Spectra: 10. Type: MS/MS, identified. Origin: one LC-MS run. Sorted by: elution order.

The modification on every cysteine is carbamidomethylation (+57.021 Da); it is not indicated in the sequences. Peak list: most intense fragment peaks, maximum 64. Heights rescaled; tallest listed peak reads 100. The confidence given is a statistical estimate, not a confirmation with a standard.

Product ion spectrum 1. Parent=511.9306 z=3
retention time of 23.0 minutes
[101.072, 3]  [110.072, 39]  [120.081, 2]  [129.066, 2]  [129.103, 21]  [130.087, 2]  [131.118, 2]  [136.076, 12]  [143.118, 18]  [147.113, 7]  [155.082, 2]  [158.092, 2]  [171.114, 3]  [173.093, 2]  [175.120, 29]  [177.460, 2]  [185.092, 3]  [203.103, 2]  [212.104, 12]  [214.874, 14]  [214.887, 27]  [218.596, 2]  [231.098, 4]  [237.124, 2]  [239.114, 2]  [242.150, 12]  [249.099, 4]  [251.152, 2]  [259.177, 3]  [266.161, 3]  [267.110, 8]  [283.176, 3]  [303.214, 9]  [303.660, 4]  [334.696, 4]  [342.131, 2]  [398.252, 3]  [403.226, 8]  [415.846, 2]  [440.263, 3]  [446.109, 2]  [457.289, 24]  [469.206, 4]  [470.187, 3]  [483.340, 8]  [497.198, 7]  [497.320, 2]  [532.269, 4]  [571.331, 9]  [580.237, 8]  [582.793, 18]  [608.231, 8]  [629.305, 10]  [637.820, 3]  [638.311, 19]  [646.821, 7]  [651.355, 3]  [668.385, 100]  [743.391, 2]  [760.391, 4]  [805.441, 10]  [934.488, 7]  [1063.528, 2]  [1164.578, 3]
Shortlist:
#1 AGIQTEEHPNPGKR	firm
Modifications: none
Precursor error: +0.3 ppm
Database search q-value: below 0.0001
Source protein: E3 ubiquitin-protein ligase DTX3L (DTX3L, Q8TDB6)
Neutral mass: 1532.770 Da
What each peak is: 101.072 a2 | 110.072 imm(H) | 129.066 b2 | 143.118 int. GI-CO | 155.082 int. PG | 158.092 y1-NH3 | 171.114 int. GI | 175.120 y1 | 203.103 int. TE-CO | 212.104 int. PN | 231.098 int. TE | 239.114 int. EH-CO | 242.150 b3 | 249.099 int. EH-H2O | 267.110 int. EH | 283.176 int. PGK | 303.214 y2 | 334.696 y6 2+ | 403.226 y7 2+ | 440.263 y4-NH3 | 457.289 y4 | 497.198 int. TEEH | 532.269 y9 2+ | 571.331 y5 | 582.793 y10 2+ | 637.820 y11-H2O 2+ | 638.311 y11-NH3 2+ | 646.821 y11 2+ | 651.355 y6-NH3 | 668.385 y6 | 805.441 y7 | 934.488 y8 | 1063.528 y9 | 1164.578 y10

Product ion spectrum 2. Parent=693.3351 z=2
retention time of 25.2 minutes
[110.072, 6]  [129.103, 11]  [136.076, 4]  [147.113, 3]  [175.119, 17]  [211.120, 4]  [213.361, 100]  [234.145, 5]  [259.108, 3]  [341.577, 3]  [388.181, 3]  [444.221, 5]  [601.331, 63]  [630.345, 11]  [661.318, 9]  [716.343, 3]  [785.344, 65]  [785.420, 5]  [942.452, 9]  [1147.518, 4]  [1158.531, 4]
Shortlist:
#1 ARSEPEDPVTER	good
Modifications: none
Precursor error: -1.9 ppm
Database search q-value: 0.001
Source protein: Chitobiosyldiphosphodolichol beta-mannosyltransferase (ALG1, Q9BT22)
Neutral mass: 1384.656 Da
What each peak is: 175.119 y1 | 211.120 b2-NH3 | 388.181 y3-NH3 | 444.221 b4 | 601.331 y5 | 785.344 b7 | 942.452 y8 | 1158.531 y10

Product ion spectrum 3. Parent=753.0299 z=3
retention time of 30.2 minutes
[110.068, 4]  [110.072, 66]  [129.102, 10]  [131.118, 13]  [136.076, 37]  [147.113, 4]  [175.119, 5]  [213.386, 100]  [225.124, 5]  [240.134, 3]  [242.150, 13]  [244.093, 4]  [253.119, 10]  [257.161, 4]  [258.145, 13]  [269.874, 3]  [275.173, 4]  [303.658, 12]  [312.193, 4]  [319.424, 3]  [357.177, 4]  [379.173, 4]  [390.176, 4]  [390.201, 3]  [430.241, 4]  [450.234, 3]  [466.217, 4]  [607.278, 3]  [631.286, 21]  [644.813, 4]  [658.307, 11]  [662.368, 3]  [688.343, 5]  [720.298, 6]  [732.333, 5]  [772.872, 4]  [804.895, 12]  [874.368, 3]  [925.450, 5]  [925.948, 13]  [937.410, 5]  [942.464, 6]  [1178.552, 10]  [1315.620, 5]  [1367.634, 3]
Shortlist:
#1 LQDQLDHRGDHPLTPGSHYA	good
Modifications: none
Precursor error: +0.3 ppm
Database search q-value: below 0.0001
Source protein: Calcium release-activated calcium channel protein 1 (ORAI1, Q96D31)
Neutral mass: 2256.068 Da
What each peak is: 110.072 imm(H) | 136.076 imm(Y) | 225.124 b2-NH3 | 242.150 b2 | 244.093 int. QD | 253.119 y2 | 312.193 int. PLT | 357.177 b3 | 379.173 int. PGSH | 390.176 y3 | 466.217 int. DHRG | 631.286 y6 | 658.307 b11 2+ | 732.333 y7 | 772.872 y14 2+ | 804.895 b14-H2O 2+ | 925.450 b17-H2O 2+ | 925.948 b17-NH3 2+ | 942.464 y9 | 1178.552 b10 | 1315.620 b11

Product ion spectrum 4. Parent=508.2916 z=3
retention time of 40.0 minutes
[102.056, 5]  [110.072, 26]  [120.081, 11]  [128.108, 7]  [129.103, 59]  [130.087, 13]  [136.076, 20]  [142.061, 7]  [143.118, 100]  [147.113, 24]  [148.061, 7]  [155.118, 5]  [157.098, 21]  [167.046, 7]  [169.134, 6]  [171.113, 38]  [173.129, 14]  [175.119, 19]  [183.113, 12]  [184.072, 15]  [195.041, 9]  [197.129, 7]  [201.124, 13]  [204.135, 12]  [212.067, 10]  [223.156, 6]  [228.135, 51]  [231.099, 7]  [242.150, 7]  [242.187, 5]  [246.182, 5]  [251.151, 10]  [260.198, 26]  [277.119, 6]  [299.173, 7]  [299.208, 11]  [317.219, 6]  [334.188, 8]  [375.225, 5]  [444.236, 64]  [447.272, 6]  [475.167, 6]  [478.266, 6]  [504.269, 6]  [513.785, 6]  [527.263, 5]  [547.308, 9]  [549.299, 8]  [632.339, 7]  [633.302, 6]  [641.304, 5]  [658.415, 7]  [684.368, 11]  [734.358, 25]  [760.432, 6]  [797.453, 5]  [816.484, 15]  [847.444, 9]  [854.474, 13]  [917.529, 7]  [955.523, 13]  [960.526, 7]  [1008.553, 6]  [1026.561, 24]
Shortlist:
#1 AVGVAVATGLHTELGK	firm
Modifications: none
Precursor error: +1.0 ppm
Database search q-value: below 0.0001
Source protein: Sarcoplasmic/endoplasmic reticulum calcium ATPase 3 (ATP2A3, Q93084)
Neutral mass: 1521.853 Da
What each peak is: 102.056 imm(E) | 110.072 imm(H) | 129.103 y1-H2O | 130.087 y1-NH3 | 143.118 a2 | 147.113 y1 | 171.113 b2 | 204.135 y2 | 228.135 b3 | 242.150 int. AVA | 299.208 y3-H2O | 317.219 y3 | 478.266 y9 2+ | 513.785 y10 2+ | 547.308 y5 | 684.368 y6 | 797.453 y7 | 854.474 y8 | 955.523 y9 | 1008.553 y10-H2O | 1026.561 y10

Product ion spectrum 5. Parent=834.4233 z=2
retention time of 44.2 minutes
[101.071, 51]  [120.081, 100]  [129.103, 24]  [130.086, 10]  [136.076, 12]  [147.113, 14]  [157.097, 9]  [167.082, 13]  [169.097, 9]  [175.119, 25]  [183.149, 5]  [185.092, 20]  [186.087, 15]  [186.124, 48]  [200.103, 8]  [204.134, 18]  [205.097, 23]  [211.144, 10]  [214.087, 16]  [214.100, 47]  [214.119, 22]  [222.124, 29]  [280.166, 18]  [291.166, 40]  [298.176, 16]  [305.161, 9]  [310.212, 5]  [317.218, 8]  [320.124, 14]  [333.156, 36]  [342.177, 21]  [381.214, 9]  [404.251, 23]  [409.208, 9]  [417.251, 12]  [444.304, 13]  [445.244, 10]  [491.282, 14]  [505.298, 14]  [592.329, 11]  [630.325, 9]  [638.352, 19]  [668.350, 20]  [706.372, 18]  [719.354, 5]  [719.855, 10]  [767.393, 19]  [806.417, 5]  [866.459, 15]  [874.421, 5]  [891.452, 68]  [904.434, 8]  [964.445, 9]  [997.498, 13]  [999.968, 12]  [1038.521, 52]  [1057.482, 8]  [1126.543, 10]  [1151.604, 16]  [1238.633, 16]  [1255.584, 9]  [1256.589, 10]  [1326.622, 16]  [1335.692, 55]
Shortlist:
#1 FGQPSLFGQNSTLSGK	firm
Modifications: none
Precursor error: +0.3 ppm
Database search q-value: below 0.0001
Source protein: Germinal-center associated nuclear protein (MCM3AP, O60318)
Neutral mass: 1666.832 Da
What each peak is: 101.071 imm(Q) | 120.081 imm(F) | 129.103 y1-H2O | 130.086 y1-NH3 | 147.113 y1 | 157.097 int. PS-CO | 167.082 int. PS-H2O | 185.092 int. PS | 186.087 int. GQ | 186.124 y2-H2O | 204.134 y2 | 205.097 b2 | 280.166 int. PSL-H2O | 291.166 y3 | 298.176 int. PSL | 305.161 a3 | 333.156 b3 | 404.251 y4 | 409.208 y8-NH3 2+ | 445.244 int. PSLF | 505.298 y5 | 592.329 y6 | 630.325 b6 | 668.350 y13 2+ | 706.372 y7 | 874.421 y9-NH3 | 891.452 y9 | 1038.521 y10 | 1151.604 y11 | 1238.633 y12 | 1335.692 y13

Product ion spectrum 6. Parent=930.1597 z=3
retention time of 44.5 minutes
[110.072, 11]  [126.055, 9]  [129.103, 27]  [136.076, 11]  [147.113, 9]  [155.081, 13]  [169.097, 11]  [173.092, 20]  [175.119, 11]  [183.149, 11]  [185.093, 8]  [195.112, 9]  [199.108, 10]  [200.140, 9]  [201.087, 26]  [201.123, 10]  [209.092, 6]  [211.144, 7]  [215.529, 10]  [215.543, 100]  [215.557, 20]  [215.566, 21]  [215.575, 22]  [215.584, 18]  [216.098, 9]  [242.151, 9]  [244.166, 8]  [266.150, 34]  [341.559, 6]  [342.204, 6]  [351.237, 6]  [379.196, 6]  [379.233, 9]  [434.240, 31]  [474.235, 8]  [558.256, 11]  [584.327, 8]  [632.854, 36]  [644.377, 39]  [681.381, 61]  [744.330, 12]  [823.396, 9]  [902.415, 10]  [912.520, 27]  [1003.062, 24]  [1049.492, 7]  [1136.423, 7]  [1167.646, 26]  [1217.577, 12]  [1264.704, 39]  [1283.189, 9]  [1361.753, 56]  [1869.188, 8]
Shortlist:
#1 EPPPAYEPPAPAPLPPPSAPSLQPSRK	good
Modifications: none
Precursor error: -0.8 ppm
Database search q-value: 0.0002
Source protein: Secretory carrier-associated membrane protein 3 (SCAMP3, O14828)
Neutral mass: 2787.457 Da
What each peak is: 129.103 y1-H2O | 136.076 imm(Y) | 147.113 y1 | 199.108 a2 | 209.092 b2-H2O | 266.150 int. PPA | 379.196 int. PPPS | 379.233 int. PAPL | 434.240 int. PPAPA | 474.235 b5-H2O | 558.256 int. PPAYE | 584.327 y11 2+ | 632.854 y12 2+ | 681.381 y13 2+ | 912.520 y8 | 1003.062 y20 2+ | 1049.492 b10 | 1167.646 y11 | 1217.577 b12 | 1264.704 y12 | 1361.753 y13

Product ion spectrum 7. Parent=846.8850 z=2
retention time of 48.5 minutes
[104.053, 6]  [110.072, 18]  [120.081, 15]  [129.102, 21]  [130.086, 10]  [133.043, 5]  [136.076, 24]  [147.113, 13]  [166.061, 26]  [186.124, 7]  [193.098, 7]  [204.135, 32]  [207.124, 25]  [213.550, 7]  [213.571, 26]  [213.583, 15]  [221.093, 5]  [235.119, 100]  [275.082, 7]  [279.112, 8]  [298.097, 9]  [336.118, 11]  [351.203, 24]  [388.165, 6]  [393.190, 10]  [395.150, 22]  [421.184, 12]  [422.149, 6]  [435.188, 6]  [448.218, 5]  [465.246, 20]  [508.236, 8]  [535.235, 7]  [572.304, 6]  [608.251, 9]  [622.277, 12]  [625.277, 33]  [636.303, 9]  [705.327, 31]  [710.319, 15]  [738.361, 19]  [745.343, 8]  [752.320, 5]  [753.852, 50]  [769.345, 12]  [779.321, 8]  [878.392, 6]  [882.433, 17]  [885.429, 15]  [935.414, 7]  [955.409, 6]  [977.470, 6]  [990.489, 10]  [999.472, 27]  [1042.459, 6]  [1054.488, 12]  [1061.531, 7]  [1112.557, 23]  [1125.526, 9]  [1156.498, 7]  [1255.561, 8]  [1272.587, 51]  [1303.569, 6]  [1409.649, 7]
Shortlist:
#1 ADPHCLNFLCNFGK	firm
Modifications: only the fixed ones
Precursor error: +0.4 ppm
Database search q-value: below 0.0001
Source protein: Integrin alpha-4 (ITGA4, P13612)
Neutral mass: 1691.755 Da
What each peak is: 110.072 imm(H) | 120.081 imm(F) | 129.102 y1-H2O | 130.086 y1-NH3 | 133.043 imm(C(cam)) | 147.113 y1 | 186.124 y2-H2O | 204.135 y2 | 207.124 int. PH-CO | 235.119 int. PH | 275.082 int. CN | 298.097 int. HC | 351.203 y3 | 388.165 int. CLN | 393.190 a4 | 395.150 int. PHC | 421.184 b4 | 422.149 int. CNF | 448.218 y4-NH3 | 465.246 y4 | 508.236 int. PHCL | 535.235 int. CLNF | 608.251 y5-NH3 | 622.277 int. PHCLN | 625.277 y5 | 705.327 y11 2+ | 738.361 y6 | 745.343 y12-NH3 2+ | 753.852 y12 2+ | 769.345 int. PHCLNF | 885.429 y7 | 955.409 b8 | 999.472 y8 | 1112.557 y9 | 1255.561 y10-NH3 | 1272.587 y10 | 1409.649 y11
Another precursor seems to contribute: IM(+15.99)QSSSEVGYDAMAGDFVNM(+15.99)VEK (3+), giving 636.303 y5 | 779.321 b7 | 878.392 b8 | 935.414 b9 | 1054.488 y9 | 1125.526 y10

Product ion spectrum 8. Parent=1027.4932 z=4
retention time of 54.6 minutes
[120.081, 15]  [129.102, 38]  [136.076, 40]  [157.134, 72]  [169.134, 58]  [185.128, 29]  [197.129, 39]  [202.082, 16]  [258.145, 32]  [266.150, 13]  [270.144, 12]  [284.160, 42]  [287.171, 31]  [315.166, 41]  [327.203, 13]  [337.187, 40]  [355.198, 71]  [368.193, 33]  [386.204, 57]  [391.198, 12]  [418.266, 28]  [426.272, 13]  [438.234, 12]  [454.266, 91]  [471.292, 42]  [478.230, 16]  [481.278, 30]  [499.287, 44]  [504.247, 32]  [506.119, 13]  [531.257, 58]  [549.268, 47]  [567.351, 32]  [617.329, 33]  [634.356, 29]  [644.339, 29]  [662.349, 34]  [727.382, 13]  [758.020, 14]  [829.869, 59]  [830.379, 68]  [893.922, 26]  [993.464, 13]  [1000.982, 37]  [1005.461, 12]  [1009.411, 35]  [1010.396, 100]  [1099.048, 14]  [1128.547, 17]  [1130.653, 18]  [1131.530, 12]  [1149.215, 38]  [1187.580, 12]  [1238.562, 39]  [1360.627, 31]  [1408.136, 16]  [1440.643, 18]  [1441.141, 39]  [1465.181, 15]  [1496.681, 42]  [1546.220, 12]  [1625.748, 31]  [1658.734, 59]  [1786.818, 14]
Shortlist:
#1 ALSGGLYPVSAVLCDDDIM(+15.99)LTIKPGEHGSTYGGNPLGCR	good
Modifications: oxidation on M19
Precursor error: -2.7 ppm
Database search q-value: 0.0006
Source protein: Ornithine aminotransferase, mitochondrial (OAT, P04181)
Neutral mass: 4105.944 Da
What each peak is: 136.076 imm(Y) | 157.134 a2 | 185.128 b2 | 202.082 int. SGG | 258.145 int. LSG | 266.150 int. PVS-H2O | 284.160 int. PVS | 315.166 int. LSGG | 355.198 int. PVSA | 368.193 b5-H2O | 386.204 b5 | 391.198 int. GGLY | 454.266 int. PVSAV | 471.292 a6 | 481.278 b6-H2O | 499.287 b6 | 506.119 int. CDDD | 567.351 int. PVSAVL | 634.356 a7 | 644.339 b7-H2O | 662.349 b7 | 829.869 y16 2+ | 893.922 y17 2+ | 993.464 y9 | 1000.982 y19 2+ | 1149.215 y32 3+ | 1187.580 y22 2+ | 1238.562 y12 | 1496.681 y27 2+ | 1546.220 y28 2+ | 1658.734 y16 | 1786.818 y17

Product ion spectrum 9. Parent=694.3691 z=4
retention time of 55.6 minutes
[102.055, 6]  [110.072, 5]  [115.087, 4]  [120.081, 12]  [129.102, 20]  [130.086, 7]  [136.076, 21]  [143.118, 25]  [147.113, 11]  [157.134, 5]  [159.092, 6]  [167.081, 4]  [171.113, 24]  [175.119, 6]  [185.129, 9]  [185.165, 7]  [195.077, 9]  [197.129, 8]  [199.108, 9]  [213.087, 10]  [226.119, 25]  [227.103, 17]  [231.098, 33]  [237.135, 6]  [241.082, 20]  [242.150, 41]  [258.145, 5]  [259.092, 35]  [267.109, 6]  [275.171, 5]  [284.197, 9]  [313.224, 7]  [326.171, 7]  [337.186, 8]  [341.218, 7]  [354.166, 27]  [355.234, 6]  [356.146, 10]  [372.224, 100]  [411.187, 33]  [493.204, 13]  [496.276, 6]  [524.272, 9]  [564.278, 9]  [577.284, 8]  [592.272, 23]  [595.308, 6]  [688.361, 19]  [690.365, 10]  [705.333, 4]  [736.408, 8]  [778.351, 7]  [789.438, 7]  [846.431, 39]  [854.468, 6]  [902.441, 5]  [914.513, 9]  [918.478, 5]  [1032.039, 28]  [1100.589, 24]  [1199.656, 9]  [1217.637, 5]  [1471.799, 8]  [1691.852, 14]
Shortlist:
#1 EELGLAVPEEHVWGLLRPVYDPQK	good
Modifications: none
Precursor error: +1.2 ppm
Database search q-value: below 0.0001
Source protein: Mitochondrial coenzyme A diphosphatase NUDT8 (NUDT8, Q8WV74)
Neutral mass: 2773.447 Da
What each peak is: 102.055 a1 | 110.072 imm(H) | 129.102 y1-H2O | 130.086 y1-NH3 | 136.076 imm(Y) | 143.118 int. LG-CO | 147.113 y1 | 157.134 int. LA-CO | 159.092 imm(W) | 171.113 int. LG | 185.129 int. LA | 197.129 int. VP | 199.108 int. PE-CO | 213.087 int. DP | 226.119 int. PQ | 227.103 int. PE | 231.098 a2 | 237.135 int. HV | 241.082 b2-H2O | 242.150 int. GLA | 258.145 y2-NH3 | 259.092 b2 | 267.109 int. EH | 275.171 y2 | 284.197 int. LGL | 326.171 int. VPE | 341.218 int. GLAV | 354.166 b3-H2O | 355.234 int. LGLA | 356.146 int. PEE | 372.224 y3 | 411.187 b4-H2O | 493.204 int. PEEH | 524.272 b5-H2O | 592.272 int. PEEHV | 595.308 b6-H2O | 688.361 y17 3+ | 736.408 y12 2+ | 778.351 int. PEEHVW | 846.431 y7 | 854.468 y14 2+ | 1032.039 y17 2+ | 1471.799 y12

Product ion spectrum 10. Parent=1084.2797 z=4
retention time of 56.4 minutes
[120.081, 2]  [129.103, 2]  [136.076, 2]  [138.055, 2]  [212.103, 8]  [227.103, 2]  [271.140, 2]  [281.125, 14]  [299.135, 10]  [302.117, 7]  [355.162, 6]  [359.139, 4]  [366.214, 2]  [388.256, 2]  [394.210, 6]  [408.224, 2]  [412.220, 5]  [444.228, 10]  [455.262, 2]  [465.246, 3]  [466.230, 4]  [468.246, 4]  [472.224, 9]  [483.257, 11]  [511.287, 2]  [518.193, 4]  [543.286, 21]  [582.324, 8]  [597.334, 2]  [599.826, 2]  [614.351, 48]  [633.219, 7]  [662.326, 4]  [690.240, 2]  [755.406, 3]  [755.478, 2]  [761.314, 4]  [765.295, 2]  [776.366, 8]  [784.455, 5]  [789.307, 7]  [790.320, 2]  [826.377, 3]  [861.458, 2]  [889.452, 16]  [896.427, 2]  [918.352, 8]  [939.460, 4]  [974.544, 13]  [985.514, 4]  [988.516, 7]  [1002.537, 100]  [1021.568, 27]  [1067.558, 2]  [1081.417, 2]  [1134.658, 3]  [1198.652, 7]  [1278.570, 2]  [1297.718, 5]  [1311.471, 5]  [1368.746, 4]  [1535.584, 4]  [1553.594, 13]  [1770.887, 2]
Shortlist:
#1 DRYNLNLLPGM(+15.99)SEDGVEYDDLEPNSLAVIPGM(+15.99)GIPEQLK	good
Modifications: oxidation on M11 and oxidation on M32
Precursor error: +2.9 ppm
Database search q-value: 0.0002
Source protein: pre-mRNA 3' end processing protein WDR33 (WDR33, Q9C0J8)
Neutral mass: 4333.090 Da
What each peak is: 129.103 y1-H2O | 136.076 imm(Y) | 212.103 int. PN | 227.103 int. EP | 281.125 int. PNS-H2O | 299.135 int. PNS | 302.117 int. PGM(+15.99) | 355.162 int. PEQ | 359.139 int. PGM(+15.99)G | 388.256 y3 | 412.220 int. PNSL | 455.262 int. NLNL | 468.246 int. IPEQ | 472.224 int. PGM(+15.99)GI | 483.257 int. PNSLA | 511.287 y10-CH4SO 2+ | 518.193 int. PGM(+15.99)SE | 543.286 y10 2+ | 582.324 int. PNSLAV | 599.826 y11 2+ | 614.351 y5 | 633.219 int. PGM(+15.99)SED | 662.326 b5 | 776.366 b6 | 784.455 y7 | 861.458 a7 | 889.452 b7 | 974.544 a8 | 985.514 b8-NH3 | 988.516 y9 | 1002.537 b8 | 1021.568 y10-CH4SO | 1067.558 y10-H2O | 1134.658 y11-CH4SO | 1198.652 y11 | 1297.718 y12 | 1368.746 y13

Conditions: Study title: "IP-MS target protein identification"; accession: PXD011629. The sample: material: SDS-PAGE gel band of immunoprecipitate; treatment: immunoprecipitation with monoclonal antibody; extract: antibody pull-down, in-gel digest. Protease for the digest: trypsin. How were the ions fragmented? By HCD.